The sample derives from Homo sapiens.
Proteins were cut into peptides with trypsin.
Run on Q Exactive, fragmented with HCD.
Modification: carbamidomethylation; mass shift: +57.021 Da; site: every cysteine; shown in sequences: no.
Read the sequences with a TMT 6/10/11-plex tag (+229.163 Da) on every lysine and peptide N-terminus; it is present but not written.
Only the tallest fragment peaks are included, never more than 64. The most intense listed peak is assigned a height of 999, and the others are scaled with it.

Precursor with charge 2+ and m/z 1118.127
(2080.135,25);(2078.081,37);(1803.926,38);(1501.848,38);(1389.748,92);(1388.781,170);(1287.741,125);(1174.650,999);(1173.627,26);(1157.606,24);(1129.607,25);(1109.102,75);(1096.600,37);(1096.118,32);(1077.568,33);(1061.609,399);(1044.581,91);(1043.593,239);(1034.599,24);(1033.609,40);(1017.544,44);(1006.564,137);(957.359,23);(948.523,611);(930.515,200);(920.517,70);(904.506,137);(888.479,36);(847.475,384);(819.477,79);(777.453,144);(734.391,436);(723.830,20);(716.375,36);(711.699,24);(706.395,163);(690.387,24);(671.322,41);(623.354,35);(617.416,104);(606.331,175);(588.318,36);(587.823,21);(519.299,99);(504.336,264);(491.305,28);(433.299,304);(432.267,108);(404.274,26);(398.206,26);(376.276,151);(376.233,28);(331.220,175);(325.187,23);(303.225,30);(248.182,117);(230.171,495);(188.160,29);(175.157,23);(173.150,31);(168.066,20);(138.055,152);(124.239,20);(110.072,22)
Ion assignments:
376.276: y1
433.299: y2
504.336: y3
617.416: y4
777.453: y5
1006.564: y7
1174.650: y9
587.823: y9²⁺
1287.741: y10
1388.781: y11
331.220: b1
432.267: b2
519.299: b3
606.331: b4
734.391: b5
847.475: b6
948.523: b7
1061.609: b8
888.479: y6-NH3
588.318: b4-H2O
716.375: b5-H2O
930.515: b7-H2O
1043.593: b8-H2O
1044.581: b8-NH3
303.225: a1
404.274: a2
491.305: a3
706.395: a5
819.477: a6
1033.609: a8
398.206: internal PATQ
671.322: internal PATQCL
230.171: whole tag
Plausible peptides:
* TTSSQLTLPATQCLAGK [0.99]
Modified residues: only the fixed ones
Chemical formula: C90[13C]8H169N23[15N]2O31S
Calculated monoisotopic mass: 2234.2346 Da
Explained intensity: 83%
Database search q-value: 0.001
Source protein: Immunoglobulin heavy constant alpha 1 (IGHA1, P01876)
Location: 65-81